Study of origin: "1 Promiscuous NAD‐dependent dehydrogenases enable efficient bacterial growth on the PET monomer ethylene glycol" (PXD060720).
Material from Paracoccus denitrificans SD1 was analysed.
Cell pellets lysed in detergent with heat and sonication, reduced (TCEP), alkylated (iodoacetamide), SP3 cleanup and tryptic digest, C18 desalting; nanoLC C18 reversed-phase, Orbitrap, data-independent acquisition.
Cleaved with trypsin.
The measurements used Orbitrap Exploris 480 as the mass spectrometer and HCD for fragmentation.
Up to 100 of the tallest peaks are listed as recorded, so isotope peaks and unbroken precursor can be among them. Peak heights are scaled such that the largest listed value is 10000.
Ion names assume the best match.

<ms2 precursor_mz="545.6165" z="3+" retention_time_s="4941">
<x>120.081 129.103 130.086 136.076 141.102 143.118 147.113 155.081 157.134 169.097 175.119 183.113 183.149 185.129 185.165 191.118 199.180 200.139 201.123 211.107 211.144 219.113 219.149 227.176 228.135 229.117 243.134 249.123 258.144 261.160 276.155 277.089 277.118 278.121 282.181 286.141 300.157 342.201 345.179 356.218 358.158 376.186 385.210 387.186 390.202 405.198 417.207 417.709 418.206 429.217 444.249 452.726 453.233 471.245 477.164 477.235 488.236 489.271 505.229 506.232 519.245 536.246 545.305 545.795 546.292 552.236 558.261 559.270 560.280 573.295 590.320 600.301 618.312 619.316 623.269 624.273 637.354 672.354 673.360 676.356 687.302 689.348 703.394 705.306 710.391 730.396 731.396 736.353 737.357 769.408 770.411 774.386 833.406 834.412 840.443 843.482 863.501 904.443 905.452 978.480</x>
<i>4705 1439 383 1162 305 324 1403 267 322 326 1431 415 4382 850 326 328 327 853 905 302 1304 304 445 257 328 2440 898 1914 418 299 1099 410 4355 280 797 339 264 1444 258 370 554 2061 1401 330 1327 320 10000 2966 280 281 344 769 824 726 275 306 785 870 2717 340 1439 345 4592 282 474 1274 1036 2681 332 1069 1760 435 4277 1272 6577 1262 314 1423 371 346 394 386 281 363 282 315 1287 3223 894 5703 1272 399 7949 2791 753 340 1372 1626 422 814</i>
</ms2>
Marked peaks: 147.113 = y1; 276.155 = y2; 405.198 = y3; 552.236 = y4; 623.269 = y5; 736.353 = y6; 833.406 = y7; 417.207 = y7^2+; 904.443 = y8; 452.726 = y8^2+; 277.118 = b2; 376.186 = b3; 505.229 = b4; 618.312 = b5; 731.396 = b6; 129.103 = y1-H2O; 130.086 = y1-NH3; 258.144 = y2-H2O; 387.186 = y3-H2O; 488.236 = y4-CH4SO; 559.270 = y5-CH4SO; 672.354 = y6-CH4SO; 769.408 = y7-CH4SO; 385.210 = y7-CH4SO^2+; 840.443 = y8-CH4SO; 600.301 = b5-H2O; 249.123 = a2; 477.235 = a4; 590.320 = a5; 141.102 = int AP-CO; 157.134 = int IA-CO; 169.097 = int AP; 183.149 = int PI-CO; 185.129 = int IA; 199.180 = int LI-CO; 201.123 = int EV-CO; 211.107 = int EV-H2O; 211.144 = int PI; 227.176 = int LI; 229.117 = int EV; 243.134 = int EL; 282.181 = int IAP; 342.201 = int VEL; 356.218 = int ELI; 358.158 = int EVE; 429.217 = int PIAM(ox); 471.245 = int EVEL; 477.164 = int AM(ox)EE; 558.261 = int PIAM(ox)E; 687.302 = int PIAM(ox)EE; 120.081 = immonium F; 278.121 = b2 isotope; 417.709 = y7^2+ isotope; 418.206 = y7^2+ 2nd isotope; 506.232 = b4 isotope; 619.316 = b5 isotope; 624.273 = y5 isotope; 673.360 = y6-CH4SO isotope; 737.357 = y6 isotope; 770.411 = y7-CH4SO isotope; 834.412 = y7 isotope; 905.452 = y8 isotope
Best match: FEVELIAPIAM(ox)EEK (high, 99%)
Mods: oxidation on M11
Molecular formula: C74H119N15O24S
Theoretical neutral mass: 1633.8273 Da
Precursor mass error: +0.2 ppm
Matched intensity: 81%
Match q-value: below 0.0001
Protein: Elongation factor Tu (tuf1, A1B002)
Residues: 356-369
Stretches of unproven order: F1-E2